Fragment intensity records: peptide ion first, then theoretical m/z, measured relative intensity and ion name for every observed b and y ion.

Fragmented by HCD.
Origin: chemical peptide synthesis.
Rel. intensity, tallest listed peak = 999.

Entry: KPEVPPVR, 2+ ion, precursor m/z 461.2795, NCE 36
> 175.119 <180> (y1)
> 226.155 <90> (b2)
> 234.650 <30> (y4(2+))
> 355.198 <30> (b3)
> 371.240 <80> (y3)
> 397.232 <130> (y7(2+))
> 454.266 <60> (b4)
> 468.293 <879> (y4)
> 551.319 <20> (b5)
> 567.361 <480> (y5)
> 696.404 <370> (y6)
> 793.457 <999> (y7)

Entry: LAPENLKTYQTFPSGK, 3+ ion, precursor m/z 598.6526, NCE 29
> 147.113 <50> (y1)
> 185.128 <250> (b2)
> 204.134 <50> (y2)
> 291.166 <50> (y3)
> 388.219 <450> (y4)
> 535.287 <100> (y5)
> 578.803 <75> (y10(2+))
> 635.346 <50> (y11(2+))
> 636.335 <175> (y6)
> 692.367 <375> (y12(2+))
> 756.888 <325> (y13(2+))
> 764.394 <75> (y7)
> 805.415 <999> (y14(2+))
> 840.933 <100> (y15(2+))
> 927.457 <75> (y8)
> 1028.505 <150> (y9)
> 1156.600 <75> (y10)

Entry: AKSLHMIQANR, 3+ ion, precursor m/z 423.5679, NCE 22
> 175.119 <10> (y1)
> 200.139 <90> (b2)
> 244.632 <10> (y4(2+))
> 269.161 <80> (b5(2+))
> 289.162 <10> (y2)
> 301.174 <30> (y5(2+))
> 334.681 <90> (b6(2+))
> 360.199 <100> (y3)
> 366.695 <40> (y6(2+))
> 391.223 <90> (b7(2+))
> 435.224 <240> (y7(2+))
> 455.252 <40> (b8(2+))
> 488.258 <330> (y4)
> 490.771 <10> (b9(2+))
> 491.766 <40> (y8(2+))
> 535.282 <999> (y9(2+))
> 537.314 <130> (b5)
> 599.330 <100> (y10(2+))
> 601.342 <180> (y5)
> 668.355 <60> (b6)
> 732.382 <100> (y6)
> 781.439 <10> (b7)

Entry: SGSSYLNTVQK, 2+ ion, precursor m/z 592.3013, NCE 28
> 145.061 <300> (b2)
> 147.113 <180> (y1)
> 232.093 <220> (b3)
> 275.171 <250> (y2)
> 319.125 <40> (b4)
> 374.240 <130> (y3)
> 433.243 <50> (y7(2+))
> 475.287 <200> (y4)
> 476.759 <20> (y8(2+))
> 482.188 <60> (b5)
> 589.330 <619> (y5)
> 595.272 <30> (b6)
> 702.414 <999> (y6)
> 865.478 <689> (y7)
> 909.431 <20> (b9)
> 952.510 <549> (y8)
> 1039.542 <190> (y9)
> 1096.563 <30> (y10)

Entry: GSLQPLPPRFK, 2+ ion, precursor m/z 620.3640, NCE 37
> 145.061 <20> (b2)
> 147.113 <120> (y1)
> 258.145 <100> (b3)
> 294.181 <20> (y2)
> 322.698 <90> (y5(2+))
> 386.203 <20> (b4)
> 450.282 <30> (y3)
> 547.335 <70> (y4)
> 548.337 <20> (y9(2+))
> 644.388 <519> (y5)
> 757.472 <60> (y6)
> 854.525 <999> (y7)
> 982.583 <40> (y8)

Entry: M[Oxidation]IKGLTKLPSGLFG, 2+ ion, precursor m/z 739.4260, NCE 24
> 223.108 <270> (y2)
> 261.127 <400> (b2)
> 336.192 <30> (y3)
> 389.222 <170> (b3)
> 446.243 <50> (b4)
> 451.281 <30> (b8(2+))
> 499.807 <50> (b9(2+))
> 543.323 <60> (b10(2+))
> 559.327 <200> (b5)
> 571.834 <160> (b11(2+))
> 577.298 <799> (y6)
> 609.366 <509> (y12(2+))
> 628.376 <999> (b12(2+))
> 660.375 <130> (b6)
> 690.382 <190> (y7)
> 701.910 <979> (b13(2+))
> 788.470 <140> (b7)
> 818.477 <100> (y8)
> 901.554 <509> (b8)
> 919.525 <220> (y9)
> 1032.609 <60> (y10)
> 1089.630 <509> (y11)
> 1142.660 <70> (b11)
> 1217.725 <220> (y12)
> 1255.744 <60> (b12)

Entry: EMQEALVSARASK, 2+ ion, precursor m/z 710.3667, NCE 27
> 147.113 <200> (y1)
> 234.145 <110> (y2)
> 261.090 <100> (b2)
> 305.182 <50> (y3)
> 389.149 <210> (b3)
> 451.775 <50> (y9(2+))
> 461.283 <90> (y4)
> 516.296 <40> (y10(2+))
> 518.192 <140> (b4)
> 532.320 <150> (y5)
> 580.325 <500> (y11(2+))
> 589.229 <240> (b5)
> 593.798 <50> (b11(2+))
> 619.352 <999> (y6)
> 637.314 <30> (b12(2+))
> 645.845 <190> (y12(2+))
> 702.313 <330> (b6)
> 718.421 <929> (y7)
> 801.381 <100> (b7)
> 831.505 <729> (y8)
> 888.413 <30> (b8)
> 902.542 <539> (y9)
> 1031.584 <500> (y10)
> 1115.551 <40> (b10)
> 1159.643 <180> (y11)
> 1186.589 <40> (b11)
> 1273.620 <130> (b12)

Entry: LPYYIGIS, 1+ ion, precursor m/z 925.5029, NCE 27
> 211.144 <140> (b2)
> 374.207 <280> (b3)
> 389.239 <70> (y4)
> 537.271 <999> (b4)
> 650.355 <340> (b5)
> 707.376 <849> (b6)
> 812.419 <110> (y7)
> 820.460 <340> (b7)

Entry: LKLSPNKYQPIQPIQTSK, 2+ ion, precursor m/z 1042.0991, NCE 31
> 147.113 <61> (y1)
> 234.145 <91> (y2)
> 242.186 <151> (b2)
> 335.193 <242> (y3)
> 355.270 <61> (b3)
> 442.302 <121> (b4)
> 463.251 <272> (y4)
> 576.335 <30> (y5)
> 641.880 <30> (b11(2+))
> 673.388 <999> (y6)
> 705.909 <91> (b12(2+))
> 754.435 <61> (b13(2+))
> 781.493 <121> (b7)
> 801.446 <91> (y7)
> 821.452 <212> (y14(2+))
> 864.968 <182> (y15(2+))
> 875.007 <61> (b15(2+))
> 921.510 <151> (y16(2+))
> 925.530 <30> (b16(2+))
> 944.556 <91> (b8)
> 985.557 <30> (y17(2+))
> 1011.583 <726> (y9)
> 1072.615 <454> (b9)
> 1139.642 <91> (y10)
> 1169.668 <61> (b10)
> 1282.752 <242> (b11)
> 1302.705 <182> (y11)
> 1410.810 <605> (b12)
> 1430.800 <61> (y12)
> 1507.863 <61> (b13)
> 1620.947 <151> (b14)
> 1641.896 <272> (y14)
> 1728.928 <61> (y15)
> 1749.006 <30> (b15)

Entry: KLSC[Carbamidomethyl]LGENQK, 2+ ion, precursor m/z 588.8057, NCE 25
> 147.113 <170> (y1)
> 242.186 <220> (b2)
> 275.171 <70> (y2)
> 329.218 <50> (b3)
> 389.214 <160> (y3)
> 451.724 <20> (b8(2+))
> 468.216 <20> (y8(2+))
> 489.249 <30> (b4)
> 515.753 <40> (b9(2+))
> 524.758 <30> (y9(2+))
> 575.278 <280> (y5)
> 602.333 <220> (b5)
> 659.354 <20> (b6)
> 688.362 <110> (y6)
> 788.397 <190> (b7)
> 848.393 <150> (y7)
> 902.440 <110> (b8)
> 935.425 <999> (y8)
> 1030.499 <180> (b9)
> 1048.509 <609> (y9)

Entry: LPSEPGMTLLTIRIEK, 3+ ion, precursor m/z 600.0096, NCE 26
> 147.113 <45> (y1)
> 211.144 <204> (b2)
> 298.176 <23> (b3)
> 380.240 <45> (y6(2+))
> 427.219 <136> (b4)
> 436.782 <68> (y7(2+))
> 493.324 <23> (y8(2+))
> 543.848 <45> (y9(2+))
> 545.341 <23> (y4)
> 637.879 <23> (y11(2+))
> 658.425 <91> (y5)
> 686.405 <999> (y12(2+))
> 712.333 <23> (b7)
> 750.926 <136> (y13(2+))
> 759.472 <250> (y6)
> 794.442 <863> (y14(2+))
> 813.381 <114> (b8)
> 826.458 <45> (b15(2+))
> 842.969 <568> (y15(2+))
> 872.556 <159> (y7)
> 926.465 <91> (b9)
> 985.640 <23> (y8)